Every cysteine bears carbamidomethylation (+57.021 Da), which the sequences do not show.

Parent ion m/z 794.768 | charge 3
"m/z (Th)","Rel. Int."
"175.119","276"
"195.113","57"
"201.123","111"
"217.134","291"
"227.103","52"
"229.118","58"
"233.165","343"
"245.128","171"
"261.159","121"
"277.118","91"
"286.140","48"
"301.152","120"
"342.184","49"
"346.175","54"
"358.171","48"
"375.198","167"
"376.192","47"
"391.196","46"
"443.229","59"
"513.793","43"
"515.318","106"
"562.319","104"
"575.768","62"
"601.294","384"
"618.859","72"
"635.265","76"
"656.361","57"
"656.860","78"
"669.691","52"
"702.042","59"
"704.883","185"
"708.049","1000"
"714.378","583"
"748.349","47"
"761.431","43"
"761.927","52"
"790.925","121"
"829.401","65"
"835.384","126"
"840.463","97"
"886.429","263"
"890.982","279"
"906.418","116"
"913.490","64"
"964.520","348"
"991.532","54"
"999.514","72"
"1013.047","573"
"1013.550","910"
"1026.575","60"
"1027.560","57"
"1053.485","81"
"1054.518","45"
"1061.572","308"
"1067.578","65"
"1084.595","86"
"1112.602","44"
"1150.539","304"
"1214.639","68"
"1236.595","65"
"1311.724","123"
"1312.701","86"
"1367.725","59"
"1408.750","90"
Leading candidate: FLPPFTVGRPSALLGDLPEAER
Confidence: 99%
Competing matches: none
Theoretical neutral mass: 2381.2743 Da
Intensity explained: 72%
Bonds covered: 15 of 21
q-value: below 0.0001
Stretches of unproven order: F1-L2, G8-R9, P10-A12, P18-E19, A20-E21
Fragment ions: y1 +R at 175.119; y3 +AE at 375.198; y5 +PE at 601.294; y5++ at 301.152; y6 +L at 714.378; y7 +D at 829.401; y8 +G at 886.429; y9 +L at 999.514; y10 +L at 1112.602; y13 +PSA at 1367.725; y15++ +GR at 790.925; y16++ +V at 840.463; y17++ +T at 890.982; y18++ +F at 964.520; y19++ +P at 1013.047; y20++ +P at 1061.572; y20+++ at 708.049; b2 +FL at 261.159; y3-NH3 at 358.171; a2 at 233.165; int(PP) at 195.113; int(TV) at 201.123; int(PF-CO) at 217.134; int(PE) at 227.103; int(DL) at 229.118; int(PF) at 245.128; int(LGD) at 286.140; int(PPF) at 342.184; int(PFT) at 346.175; int(PPFT) at 443.229; y19++ 13C at 1013.550

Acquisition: Biological source: Streptomyces peucetius subsp. caesius. Peptides were produced with trypsin as the protease. Spectra were recorded on Q Exactive HF using HCD fragmentation.